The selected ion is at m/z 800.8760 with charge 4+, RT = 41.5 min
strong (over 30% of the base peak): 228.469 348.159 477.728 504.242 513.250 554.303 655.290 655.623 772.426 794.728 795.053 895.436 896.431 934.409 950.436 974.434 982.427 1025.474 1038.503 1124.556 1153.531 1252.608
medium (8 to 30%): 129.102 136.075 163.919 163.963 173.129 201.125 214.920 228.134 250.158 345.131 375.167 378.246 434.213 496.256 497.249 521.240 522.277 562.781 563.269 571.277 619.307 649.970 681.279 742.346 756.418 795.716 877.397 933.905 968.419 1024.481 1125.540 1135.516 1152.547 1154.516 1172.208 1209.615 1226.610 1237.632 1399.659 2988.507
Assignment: AHREMLESAVLPPEDM(+15.99)SQSGPSGSHPQGPR 60% / another sequence or form 40%
What each peak is: b7++ = 434.213 | b8++ = 477.728 | b9-H2O++ = 504.242 | b9++ = 513.250 | y5 = 554.303 | b10++ = 562.781 | y19+++ = 655.290 | y19+++ isotope = 655.623 | y18++ = 933.905 | y18++ isotope = 934.409 | y19-CH4SO++ = 950.436 | y19++ = 982.427 | b9 = 1025.474 | b10 = 1124.556 | b11 = 1237.632

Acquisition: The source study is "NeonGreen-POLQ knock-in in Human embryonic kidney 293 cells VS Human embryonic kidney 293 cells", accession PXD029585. The sample analysed here came from Homo sapiens. Recorded for this sample: strain: HEK-293T; material: nuclear extract; extract: mNeonGreen-Trap immunoprecipitation. The protease here was trypsin. Mass spectrometer: Orbitrap Exploris 480. Fragmentation method: HCD.